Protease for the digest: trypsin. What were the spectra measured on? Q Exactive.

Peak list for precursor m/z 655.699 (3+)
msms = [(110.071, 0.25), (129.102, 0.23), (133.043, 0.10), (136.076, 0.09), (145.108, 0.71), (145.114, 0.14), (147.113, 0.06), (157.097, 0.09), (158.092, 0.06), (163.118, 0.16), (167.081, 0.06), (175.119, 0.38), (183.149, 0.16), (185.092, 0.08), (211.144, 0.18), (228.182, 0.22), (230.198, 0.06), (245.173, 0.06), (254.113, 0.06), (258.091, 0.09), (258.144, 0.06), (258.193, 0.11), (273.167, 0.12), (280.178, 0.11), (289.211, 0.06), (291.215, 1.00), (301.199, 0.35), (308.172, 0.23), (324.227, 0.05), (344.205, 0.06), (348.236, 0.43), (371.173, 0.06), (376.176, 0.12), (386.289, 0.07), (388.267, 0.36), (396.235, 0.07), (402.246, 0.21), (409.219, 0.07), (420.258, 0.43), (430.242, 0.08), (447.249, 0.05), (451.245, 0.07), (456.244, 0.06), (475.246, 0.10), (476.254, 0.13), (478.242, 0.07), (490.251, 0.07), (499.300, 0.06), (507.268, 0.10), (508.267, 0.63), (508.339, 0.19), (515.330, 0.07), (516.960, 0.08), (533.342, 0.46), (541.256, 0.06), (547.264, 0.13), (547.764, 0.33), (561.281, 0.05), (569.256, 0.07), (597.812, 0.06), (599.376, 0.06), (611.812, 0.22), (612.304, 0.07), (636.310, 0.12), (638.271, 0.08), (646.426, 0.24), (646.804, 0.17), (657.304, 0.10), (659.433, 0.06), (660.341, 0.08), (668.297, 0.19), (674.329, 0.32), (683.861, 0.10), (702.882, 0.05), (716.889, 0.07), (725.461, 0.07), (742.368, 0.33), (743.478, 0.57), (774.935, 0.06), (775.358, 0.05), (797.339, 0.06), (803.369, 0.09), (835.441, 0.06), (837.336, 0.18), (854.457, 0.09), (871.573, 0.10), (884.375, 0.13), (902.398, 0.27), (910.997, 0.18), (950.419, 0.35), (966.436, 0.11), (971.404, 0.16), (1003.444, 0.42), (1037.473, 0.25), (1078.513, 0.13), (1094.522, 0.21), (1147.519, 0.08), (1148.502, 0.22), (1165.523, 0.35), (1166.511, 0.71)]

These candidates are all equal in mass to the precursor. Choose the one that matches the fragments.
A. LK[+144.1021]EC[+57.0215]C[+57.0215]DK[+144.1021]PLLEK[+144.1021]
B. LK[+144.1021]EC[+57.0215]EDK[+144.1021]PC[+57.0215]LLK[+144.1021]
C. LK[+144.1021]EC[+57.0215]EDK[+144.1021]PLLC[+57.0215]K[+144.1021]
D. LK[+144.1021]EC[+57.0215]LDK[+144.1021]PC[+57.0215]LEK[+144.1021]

Candidate A. A count of matched b and y ions gives 11 for A, 3 for B, 4 for C and 6 for D.

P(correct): 99%
Peak annotations: 291.215 y1+; 145.108 cleaved tag; 743.478 y5+; 533.342 y3+; 420.258 y2+; 950.419 b6+; 646.426 y4+; 611.812 b7++; 402.246 y2-H2O+; 508.339 y6++; 133.043 imm(C(cam)); 660.341 b8++; 386.289 b2+; 725.461 y5-H2O+; 515.330 b3+; 324.227 int. PLL